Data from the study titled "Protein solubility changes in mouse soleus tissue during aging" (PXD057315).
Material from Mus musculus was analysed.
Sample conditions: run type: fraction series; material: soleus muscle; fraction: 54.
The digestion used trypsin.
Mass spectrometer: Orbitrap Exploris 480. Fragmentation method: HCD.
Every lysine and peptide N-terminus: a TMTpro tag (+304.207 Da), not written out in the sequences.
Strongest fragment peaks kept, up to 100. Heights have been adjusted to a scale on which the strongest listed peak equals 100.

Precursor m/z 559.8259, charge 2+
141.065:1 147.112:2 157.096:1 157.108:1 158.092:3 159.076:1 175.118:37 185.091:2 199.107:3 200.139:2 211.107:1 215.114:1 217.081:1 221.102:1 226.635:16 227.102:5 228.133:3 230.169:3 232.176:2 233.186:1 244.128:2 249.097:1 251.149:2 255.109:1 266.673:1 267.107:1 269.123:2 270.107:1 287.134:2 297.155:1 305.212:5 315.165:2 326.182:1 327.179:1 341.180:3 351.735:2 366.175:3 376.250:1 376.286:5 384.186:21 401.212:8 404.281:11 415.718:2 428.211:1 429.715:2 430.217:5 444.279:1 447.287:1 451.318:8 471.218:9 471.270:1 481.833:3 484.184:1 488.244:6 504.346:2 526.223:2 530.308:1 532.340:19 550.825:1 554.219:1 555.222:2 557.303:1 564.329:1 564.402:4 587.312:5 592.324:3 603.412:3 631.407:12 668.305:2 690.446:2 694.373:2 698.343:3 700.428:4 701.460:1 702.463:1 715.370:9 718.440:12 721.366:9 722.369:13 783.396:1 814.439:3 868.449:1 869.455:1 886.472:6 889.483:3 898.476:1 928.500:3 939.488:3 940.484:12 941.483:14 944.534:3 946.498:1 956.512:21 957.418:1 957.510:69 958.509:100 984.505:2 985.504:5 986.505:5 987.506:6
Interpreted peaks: 175.118 (y1 +R), 401.212 (y3 +PE), 488.244 (y4 +S), 587.312 (y5 +V), 715.370 (y6 +Q), 404.281 (b1 +V), 532.340 (b2 +Q), 631.407 (b3 +V), 718.440 (b4 +S), 944.534 (b6 +PE), 157.108 (y1-H2O), 158.092 (y1-NH3), 287.134 (y2-NH3), 384.186 (y3-NH3), 471.218 (y4-NH3), 698.343 (y6-NH3), 700.428 (b4-H2O), 376.286 (a1), 504.346 (a2), 603.412 (a3), 690.446 (a4), 550.825 (precursor-H2O^2), 297.155 (int QVS-H2O), 315.165 (int QVS), 305.212 (tag ion)
Match: VQVSPER
Conf.: high
Monoisotopic mass: 1117.6416 Da
Matched intensity: 32%
Cleavages seen: 5 of 6
Residues whose order the peaks leave open: P5-E6